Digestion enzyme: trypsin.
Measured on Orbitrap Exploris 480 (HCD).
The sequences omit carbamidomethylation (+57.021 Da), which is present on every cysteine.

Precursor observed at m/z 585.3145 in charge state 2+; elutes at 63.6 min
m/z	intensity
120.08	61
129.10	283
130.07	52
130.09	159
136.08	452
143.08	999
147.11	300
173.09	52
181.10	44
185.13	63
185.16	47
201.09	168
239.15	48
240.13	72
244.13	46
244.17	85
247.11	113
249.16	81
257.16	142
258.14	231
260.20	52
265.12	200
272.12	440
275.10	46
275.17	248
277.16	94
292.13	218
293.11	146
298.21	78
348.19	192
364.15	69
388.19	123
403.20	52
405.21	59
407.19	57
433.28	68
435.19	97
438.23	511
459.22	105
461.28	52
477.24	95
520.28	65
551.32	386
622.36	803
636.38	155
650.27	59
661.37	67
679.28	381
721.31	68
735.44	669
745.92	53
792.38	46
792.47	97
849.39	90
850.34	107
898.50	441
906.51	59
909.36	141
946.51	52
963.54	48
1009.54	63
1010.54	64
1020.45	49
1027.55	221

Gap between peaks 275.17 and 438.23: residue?
The gap equals 163.06 and corresponds to tyrosine (Y), which has a residue mass of 163.06.

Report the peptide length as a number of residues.
A total of 10 residues.

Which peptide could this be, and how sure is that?
AAEYLALYQK
Probability correct: 99%
Lower-ranked matches: none found

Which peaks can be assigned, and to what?
129.10 [y1-H2O] | 130.09 [y1-NH3] | 136.08 [imm(Y)] | 143.08 [b2] | 147.11 [y1] | 173.09 [int AE-CO] | 185.13 [int LA] | 201.09 [int AE] | 244.13 [a3] | 249.16 [int YL-CO] | 257.16 [y2-H2O] | 258.14 [y2-NH3] | 265.12 [int EY-CO] | 272.12 [b3] | 275.10 [int EY-H2O] | 275.17 [y2] | 277.16 [int YL] | 292.13 [int YQ] | 293.11 [int EY] | 298.21 [int LAL] | 348.19 [int YLA] | 364.15 [int AEY] | 405.21 [int LYQ] | 407.19 [a4] | 435.19 [b4] | 438.23 [y3] | 461.28 [int YLAL] | 477.24 [int AEYL] | 551.32 [y4] | 622.36 [y5] | 735.44 [y6] | 898.50 [y7] | 1009.54 [y8-H2O] | 1010.54 [y8-H2O M+1] | 1027.55 [y8]

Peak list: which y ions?
y1, y2, y3, y4, y5, y6, y7 and y8.

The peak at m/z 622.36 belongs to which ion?
The peak at m/z 622.36 is y5: the last 5 residues (ALYQK), charge 1+.

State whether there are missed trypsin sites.
There are none.

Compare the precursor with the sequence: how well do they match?
Computed m/z 585.3137, giving +1.4 ppm error.